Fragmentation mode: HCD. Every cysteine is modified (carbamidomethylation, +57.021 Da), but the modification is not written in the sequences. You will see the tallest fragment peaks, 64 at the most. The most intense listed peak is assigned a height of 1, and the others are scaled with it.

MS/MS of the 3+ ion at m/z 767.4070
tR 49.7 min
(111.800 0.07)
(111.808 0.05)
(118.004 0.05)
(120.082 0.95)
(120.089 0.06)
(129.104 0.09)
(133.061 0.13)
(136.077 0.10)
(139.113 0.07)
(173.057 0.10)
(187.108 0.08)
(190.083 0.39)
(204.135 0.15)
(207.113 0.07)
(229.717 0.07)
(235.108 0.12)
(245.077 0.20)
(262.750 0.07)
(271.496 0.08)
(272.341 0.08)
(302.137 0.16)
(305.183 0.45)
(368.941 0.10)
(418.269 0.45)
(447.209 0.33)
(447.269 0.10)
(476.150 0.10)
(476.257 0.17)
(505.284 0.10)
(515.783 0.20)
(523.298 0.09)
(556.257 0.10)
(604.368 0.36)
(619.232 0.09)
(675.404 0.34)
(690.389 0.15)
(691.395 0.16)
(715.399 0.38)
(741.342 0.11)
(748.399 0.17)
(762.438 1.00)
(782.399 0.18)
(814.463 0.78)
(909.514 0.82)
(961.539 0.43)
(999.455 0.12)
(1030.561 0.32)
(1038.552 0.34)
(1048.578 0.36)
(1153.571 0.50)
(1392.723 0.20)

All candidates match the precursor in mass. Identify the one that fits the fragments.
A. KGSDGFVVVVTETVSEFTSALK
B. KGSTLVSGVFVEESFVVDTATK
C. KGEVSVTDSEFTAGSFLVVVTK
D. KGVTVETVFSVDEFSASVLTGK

Answer: D
Series b and y, matched ions: 1 for A, 0 for B, 0 for C and 13 for D.

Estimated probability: 99%
Peak assignments:
- y2, 204.14
- y3, 305.18
- y4, 418.27
- y6, 604.37
- y7, 675.40
- y8, 762.44
- y9, 909.51
- y10, 1038.55
- y11, 1153.57
- b7, 715.40
- b8, 814.46
- b9, 961.54
- b10, 1048.58
- y1-H2O, 129.10
- y2-NH3, 187.11
- b10-H2O, 1030.56
- b10-H2O²⁺, 515.78
- internal FS-CO, 207.11
- internal FS, 235.11
- internal DE, 245.08
- internal SVD, 302.14
- Imm-F, 120.08